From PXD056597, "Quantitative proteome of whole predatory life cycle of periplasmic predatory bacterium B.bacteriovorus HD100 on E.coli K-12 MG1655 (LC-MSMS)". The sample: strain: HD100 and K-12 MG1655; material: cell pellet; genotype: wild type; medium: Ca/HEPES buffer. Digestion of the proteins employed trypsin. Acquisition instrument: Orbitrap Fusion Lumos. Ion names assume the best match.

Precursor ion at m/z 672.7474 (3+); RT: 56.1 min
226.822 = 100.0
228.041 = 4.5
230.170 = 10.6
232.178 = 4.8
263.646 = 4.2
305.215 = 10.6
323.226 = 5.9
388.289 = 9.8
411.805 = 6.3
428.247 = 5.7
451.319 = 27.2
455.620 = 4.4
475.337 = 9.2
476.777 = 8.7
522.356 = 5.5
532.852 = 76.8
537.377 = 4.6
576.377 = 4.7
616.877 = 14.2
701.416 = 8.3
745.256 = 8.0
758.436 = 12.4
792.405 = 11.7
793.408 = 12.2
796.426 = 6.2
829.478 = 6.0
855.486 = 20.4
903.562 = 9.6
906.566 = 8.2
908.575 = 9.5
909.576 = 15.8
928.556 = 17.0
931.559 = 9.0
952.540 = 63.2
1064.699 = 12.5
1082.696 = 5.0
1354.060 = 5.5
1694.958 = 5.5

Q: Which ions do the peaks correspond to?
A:
- 451.32: y1
- 701.42: y3
- 758.44: y4
- 855.49: y5
- 428.25: y5^2
- 952.54: y6
- 476.78: y6^2
- 475.34: b3^2
- 1064.70: b4
- 532.85: b4^2
- 305.22: tag ion

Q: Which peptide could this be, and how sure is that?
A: [TMTpro]-K[TMTpro]IVDPPGSYK[TMTpro]
Match probability: 0.99

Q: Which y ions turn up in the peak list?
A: y1, y3, y4, y5 and y6.

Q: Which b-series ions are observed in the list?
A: b3 and b4.